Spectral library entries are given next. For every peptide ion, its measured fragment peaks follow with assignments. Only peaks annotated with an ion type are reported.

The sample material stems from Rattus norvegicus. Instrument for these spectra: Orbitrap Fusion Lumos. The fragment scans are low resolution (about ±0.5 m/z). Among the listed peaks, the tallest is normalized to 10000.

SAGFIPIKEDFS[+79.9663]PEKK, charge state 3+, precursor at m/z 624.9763
129.12, 5347 (y1-H2O)
131.04, 6377 (a2)
147.13, 2186 (y1)
159.07, 4531 (b2)
216.04, 2786 (b3)
258.13, 1238 (y2-NH3)
275.09, 1135 (y2)
363.08, 1285 (b4)
501.33, 2050 (y4)
594.36, 880 (y9^2 or b11-H2O^2)
602.13, 768 (y10-H3PO4^2)
650.52, 10000 (y11-H3PO4^2 or y10^2)
699.29, 1660 (y11^2)
707.04, 2131 (y12-H3PO4^2)
809.06, 757 (y14-H3PO4^2)
832.32, 1154 (y7-H3PO4)
925.47, 847 (b9-H2O)
1202.54, 797 (y10-H3PO4)
Certainty: 99%

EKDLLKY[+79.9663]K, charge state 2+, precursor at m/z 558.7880
129.11, 8774 (y1-H2O)
147.07, 5732 (y1)
240.08, 10000 (b2-H2O)
258.08, 1372 (b2)
355.10, 1796 (b3-H2O)
373.10, 1224 (b3)
390.21, 6387 (y2)
391.09, 2208 (y2 M+1)
500.20, 2438 (y3-H2O)
518.18, 3252 (y3)
519.09, 1203 (y3 M+1)
631.27, 5625 (y4)
632.23, 2866 (y4 M+1)
727.41, 1199 (b6)
859.35, 2993 (y6)
860.43, 1616 (y6 M+1)
Certainty: 99%